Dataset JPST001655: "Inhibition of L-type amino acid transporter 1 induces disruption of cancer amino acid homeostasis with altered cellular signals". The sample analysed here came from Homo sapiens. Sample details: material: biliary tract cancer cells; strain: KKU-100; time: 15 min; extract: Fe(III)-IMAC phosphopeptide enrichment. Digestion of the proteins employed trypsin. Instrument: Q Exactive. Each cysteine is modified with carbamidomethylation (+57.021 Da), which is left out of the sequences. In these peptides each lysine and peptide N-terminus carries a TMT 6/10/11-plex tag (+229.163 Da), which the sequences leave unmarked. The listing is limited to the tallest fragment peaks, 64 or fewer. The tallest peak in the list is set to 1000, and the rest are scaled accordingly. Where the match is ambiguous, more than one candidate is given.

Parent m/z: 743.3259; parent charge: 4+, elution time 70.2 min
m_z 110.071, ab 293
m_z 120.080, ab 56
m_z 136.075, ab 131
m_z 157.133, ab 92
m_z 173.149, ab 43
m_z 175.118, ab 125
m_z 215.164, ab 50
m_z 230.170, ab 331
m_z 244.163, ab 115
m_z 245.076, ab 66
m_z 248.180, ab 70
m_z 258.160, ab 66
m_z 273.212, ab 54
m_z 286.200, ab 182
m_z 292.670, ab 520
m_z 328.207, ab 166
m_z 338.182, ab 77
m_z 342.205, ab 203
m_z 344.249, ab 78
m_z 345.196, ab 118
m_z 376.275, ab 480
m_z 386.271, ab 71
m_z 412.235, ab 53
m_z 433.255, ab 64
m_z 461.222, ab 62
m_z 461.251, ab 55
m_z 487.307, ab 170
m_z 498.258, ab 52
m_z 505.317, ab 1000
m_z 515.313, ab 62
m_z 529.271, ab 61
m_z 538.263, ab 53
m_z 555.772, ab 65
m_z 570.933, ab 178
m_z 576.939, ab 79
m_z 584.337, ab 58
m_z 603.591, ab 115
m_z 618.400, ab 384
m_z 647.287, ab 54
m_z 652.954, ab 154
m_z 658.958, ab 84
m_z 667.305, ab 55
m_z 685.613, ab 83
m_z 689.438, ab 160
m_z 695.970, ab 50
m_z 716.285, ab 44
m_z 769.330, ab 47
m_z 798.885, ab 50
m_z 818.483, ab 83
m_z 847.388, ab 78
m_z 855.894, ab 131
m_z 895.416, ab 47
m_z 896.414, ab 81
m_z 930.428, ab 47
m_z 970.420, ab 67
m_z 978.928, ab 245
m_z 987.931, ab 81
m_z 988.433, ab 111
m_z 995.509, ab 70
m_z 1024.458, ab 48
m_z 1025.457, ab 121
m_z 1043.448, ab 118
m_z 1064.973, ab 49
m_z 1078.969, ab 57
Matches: {"RES[+79.9663]VAS[+79.9663]GDDRAEEDMDEAIEK": "99%"}
Matched intensity: 46% | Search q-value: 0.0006 | Precursor neutral mass: 2969.274 Da | Residues whose order the peaks leave open: S3-D16
Marked peaks:
* 230.170 = tag ion
* 245.076 = internal ED
* 258.160 = b2(2+)
* 292.670 = b3-98(2+)
* 342.205 = b4-98(2+)
* 376.275 = y1
* 386.271 = b1
* 461.222 = b6-98(2+)
* 487.307 = y2-18
* 505.317 = y2
* 515.313 = b2
* 584.337 = b3-98
* 618.400 = y3
* 689.438 = y4
* 818.483 = y5